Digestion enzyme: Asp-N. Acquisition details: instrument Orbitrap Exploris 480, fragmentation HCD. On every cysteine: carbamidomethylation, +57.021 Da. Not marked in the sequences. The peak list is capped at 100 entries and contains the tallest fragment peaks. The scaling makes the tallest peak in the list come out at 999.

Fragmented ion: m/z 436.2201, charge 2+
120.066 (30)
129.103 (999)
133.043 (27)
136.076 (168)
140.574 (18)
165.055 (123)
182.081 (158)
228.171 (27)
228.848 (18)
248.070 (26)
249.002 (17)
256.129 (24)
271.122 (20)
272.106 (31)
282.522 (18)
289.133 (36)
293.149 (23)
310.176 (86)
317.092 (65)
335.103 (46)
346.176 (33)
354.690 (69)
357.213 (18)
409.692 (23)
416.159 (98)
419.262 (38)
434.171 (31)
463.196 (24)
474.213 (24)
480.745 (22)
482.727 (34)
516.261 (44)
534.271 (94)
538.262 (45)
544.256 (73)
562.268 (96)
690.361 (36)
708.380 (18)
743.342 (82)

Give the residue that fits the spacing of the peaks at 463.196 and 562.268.
Measured gap 99.072 versus residue mass 99.068: a match to valine (V).

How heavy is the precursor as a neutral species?
From (m/z − 1.00728) × 2 we get 870.426 Da.

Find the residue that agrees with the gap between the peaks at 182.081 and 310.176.
The residue mass of lysine (K) is 128.095, which matches the gap of 128.095.

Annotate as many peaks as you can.
y1: 182.081
y2: 310.176
y6: 743.342
b2: 289.133
b4: 463.196
b5: 562.268
b6: 690.361
y2-NH3: 293.149
b2-H2O: 271.122
b2-NH3: 272.106
b5-H2O: 544.256
a5: 534.271
internal-CSS-H2O: 317.092
internal-CSS: 335.103
internal-CSSV: 434.171
immonium C(cam): 133.043
immonium Y: 136.076

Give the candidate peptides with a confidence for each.
KCSSVKY
Confidence in the match: 99%

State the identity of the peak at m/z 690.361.
m/z 690.361, ion b6, the first 6 residues (KCSSVK), charge 1+.